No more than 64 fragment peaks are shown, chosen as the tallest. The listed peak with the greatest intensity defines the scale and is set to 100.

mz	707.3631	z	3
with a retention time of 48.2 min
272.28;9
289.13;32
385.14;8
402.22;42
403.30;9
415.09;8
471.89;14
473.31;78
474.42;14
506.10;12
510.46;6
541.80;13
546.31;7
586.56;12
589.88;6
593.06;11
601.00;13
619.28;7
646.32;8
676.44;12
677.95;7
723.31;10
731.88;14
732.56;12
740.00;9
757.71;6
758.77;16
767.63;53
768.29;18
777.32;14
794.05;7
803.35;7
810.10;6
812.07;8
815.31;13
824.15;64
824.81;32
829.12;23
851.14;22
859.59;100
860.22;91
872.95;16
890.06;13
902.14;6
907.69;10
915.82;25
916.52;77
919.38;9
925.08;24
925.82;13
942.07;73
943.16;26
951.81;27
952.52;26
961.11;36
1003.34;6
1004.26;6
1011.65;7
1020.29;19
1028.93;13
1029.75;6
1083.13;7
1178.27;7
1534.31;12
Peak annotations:
289.13,y2 +NR
402.22,y3 +L
473.31,y4 +A
919.38,y8
1020.29,y9 +T
546.31,y10++ +A
589.88,y11++ +S
646.32,y12++ +L
925.82,y18++
961.11,y19++ +A
471.89,b10++
732.56,b15++
824.15,b17++ +AL
859.59,b18++ +A
916.52,b19++ +L
385.14,y3-NH3
1003.34,y9-NH3
872.95,y17-H2O++
541.80,b12-H2O++
723.31,b15-H2O++
815.31,b17-H2O++
851.14,b18-H2O++
907.69,b19-H2O++
758.77,b16-H2O++ or y15-H2O++
767.63,b16++ or y15++
403.30,y3 13C
474.42,y4 13C
Proposed peptide: [+57.0215]-AAASLDTAALSATDM[+15.9949]ALALNR (very weak)
Observed mass: 2119.067 Da

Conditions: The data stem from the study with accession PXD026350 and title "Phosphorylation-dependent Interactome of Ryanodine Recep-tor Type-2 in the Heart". Source species: Mus musculus. Sample conditions: material: heart ventricle lysate. Protease for the digest: trypsin. Instrument: LTQ Orbitrap Discovery (fragmentation by CID). Fragment tolerance: 0.5 m/z.